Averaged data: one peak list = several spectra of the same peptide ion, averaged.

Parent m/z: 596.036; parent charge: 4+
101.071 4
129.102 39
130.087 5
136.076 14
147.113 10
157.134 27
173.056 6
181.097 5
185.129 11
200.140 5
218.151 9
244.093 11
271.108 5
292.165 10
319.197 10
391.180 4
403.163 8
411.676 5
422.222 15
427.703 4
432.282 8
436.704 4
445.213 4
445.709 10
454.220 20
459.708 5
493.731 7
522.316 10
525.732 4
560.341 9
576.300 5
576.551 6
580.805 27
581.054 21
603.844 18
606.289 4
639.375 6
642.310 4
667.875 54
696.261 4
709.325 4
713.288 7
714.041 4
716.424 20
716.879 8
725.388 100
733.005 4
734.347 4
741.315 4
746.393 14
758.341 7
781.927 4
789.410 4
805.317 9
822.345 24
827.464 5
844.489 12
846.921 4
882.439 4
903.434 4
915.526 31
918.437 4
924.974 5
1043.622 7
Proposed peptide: AIASDC(+57.02)ADGM(+15.99)TKLIFDKESHR 0.90
PTMs: carbamidomethylation on C6 and oxidation on M10; Chemical formula: C99H161N29O35S2; Calculated monoisotopic mass: 2380.1151 Da; Explained intensity: 9%; Protein's organism: Escherichia coli; Stretches of unproven order: A1-I2, S4-C6, G9-I14, F15-R21
Annotation: 157.134 (a2), 185.129 (b2), 709.325 (y18^3+), 733.005 (y19^3+), 789.410 (y13^2+), 846.921 (y14^2+), 882.439 (y15^2+), 918.437 (y7)

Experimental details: The sample material stems from Escherichia coli. MS2 fragmentation method: HCD.